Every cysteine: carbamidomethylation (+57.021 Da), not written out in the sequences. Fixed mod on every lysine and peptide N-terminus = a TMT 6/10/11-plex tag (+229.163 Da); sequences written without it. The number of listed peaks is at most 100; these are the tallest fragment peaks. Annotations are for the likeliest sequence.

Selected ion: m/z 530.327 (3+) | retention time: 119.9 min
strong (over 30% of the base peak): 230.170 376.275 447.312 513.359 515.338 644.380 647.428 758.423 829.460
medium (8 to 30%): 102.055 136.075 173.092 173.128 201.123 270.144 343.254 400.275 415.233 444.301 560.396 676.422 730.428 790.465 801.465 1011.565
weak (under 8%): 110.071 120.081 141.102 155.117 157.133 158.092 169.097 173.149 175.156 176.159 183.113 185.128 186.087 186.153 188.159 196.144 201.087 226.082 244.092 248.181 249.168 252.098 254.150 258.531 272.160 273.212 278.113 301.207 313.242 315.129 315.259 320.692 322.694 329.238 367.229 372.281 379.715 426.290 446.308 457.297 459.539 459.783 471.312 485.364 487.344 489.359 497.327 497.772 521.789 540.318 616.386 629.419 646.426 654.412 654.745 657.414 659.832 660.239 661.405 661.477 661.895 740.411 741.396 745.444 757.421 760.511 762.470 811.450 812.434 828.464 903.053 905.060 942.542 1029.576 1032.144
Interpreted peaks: 376.275 y1, 447.312 y2, 560.396 y3, 647.428 y4, 760.511 y5, 343.254 b1, 444.301 b2, 515.338 b3, 644.380 b4, 758.423 b5, 829.460 b6, 942.542 b7, 1029.576 b8, 629.419 y4-H2O, 426.290 b2-H2O, 497.327 b3-H2O, 740.411 b5-H2O, 741.396 b5-NH3, 811.450 b6-H2O, 812.434 b6-NH3, 1011.565 b8-H2O, 315.259 a1, 487.344 a3, 616.386 a4, 730.428 a5, 801.465 a6, 157.133 int(AL-CO), 158.092 int(NA-CO), 173.092 int(TA), 173.128 int(LS-CO), 183.113 int(LS-H2O), 185.128 int(AL), 186.087 int(NA), 201.087 int(AE), 201.123 int(LS), 226.082 int(EN-H2O), 244.092 int(EN), 254.150 int(ALS-H2O), 272.160 int(ALS), 315.129 int(AEN), 102.055 imm E, 230.170 intact tag
Possible identities: {"LTAENALSLAK": "99%"}
Formula: C65[13C]8H127N15[15N]2O21; Calculated monoisotopic mass: 1587.9602 Da; Source protein: Golgb1 protein (Golgb1, B2RWW2); Residues: 3144-3154; Observed mass: 1587.959 Da; Residues whose order the peaks leave open: none

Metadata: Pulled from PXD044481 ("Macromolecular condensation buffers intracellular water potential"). The analysed material came from Mus musculus. Experimental condition: material: primary lung fibroblasts; tmt channels: control, hypoosmotic, hyperosmotic, low temperature, high temperature (duplicates) mixed in one run. Digest: trypsin. Run on Q Exactive, fragmented with HCD.